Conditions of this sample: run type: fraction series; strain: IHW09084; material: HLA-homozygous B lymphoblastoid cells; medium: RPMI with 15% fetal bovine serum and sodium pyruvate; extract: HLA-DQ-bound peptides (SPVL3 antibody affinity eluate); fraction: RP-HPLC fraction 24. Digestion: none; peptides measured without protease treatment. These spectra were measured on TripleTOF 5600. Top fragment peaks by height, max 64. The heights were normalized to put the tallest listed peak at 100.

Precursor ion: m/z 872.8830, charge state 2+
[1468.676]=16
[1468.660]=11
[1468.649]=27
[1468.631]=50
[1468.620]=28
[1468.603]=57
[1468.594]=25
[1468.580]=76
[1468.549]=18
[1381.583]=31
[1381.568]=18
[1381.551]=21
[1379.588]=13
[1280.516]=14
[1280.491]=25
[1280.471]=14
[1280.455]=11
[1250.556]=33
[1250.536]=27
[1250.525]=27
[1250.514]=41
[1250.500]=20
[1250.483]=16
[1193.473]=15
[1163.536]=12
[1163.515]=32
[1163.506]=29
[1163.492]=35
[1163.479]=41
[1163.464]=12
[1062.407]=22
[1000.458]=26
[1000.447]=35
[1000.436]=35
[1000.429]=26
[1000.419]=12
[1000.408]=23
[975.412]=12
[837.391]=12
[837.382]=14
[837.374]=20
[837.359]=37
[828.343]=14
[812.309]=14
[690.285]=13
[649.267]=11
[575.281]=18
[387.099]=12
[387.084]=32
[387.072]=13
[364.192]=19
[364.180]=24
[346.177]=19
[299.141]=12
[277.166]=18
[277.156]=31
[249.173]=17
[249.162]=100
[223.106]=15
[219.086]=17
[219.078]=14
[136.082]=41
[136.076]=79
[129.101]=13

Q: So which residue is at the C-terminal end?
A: Alanine [A].

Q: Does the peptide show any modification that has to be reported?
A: None to report.

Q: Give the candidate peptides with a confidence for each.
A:
- YLSMSYYFDRDDVA | 0.99

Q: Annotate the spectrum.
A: 136.076 is imm. Y, 249.162 is a(2), 277.156 is b(2), 346.177 is b(3)-18, 364.192 is b(3), 575.281 is y(5), 828.343 is b(13)^2, 837.374 is y(7), 1000.436 is y(8), 1163.506 is y(9), 1250.536 is y(10), 1381.568 is y(11), 1468.603 is y(12)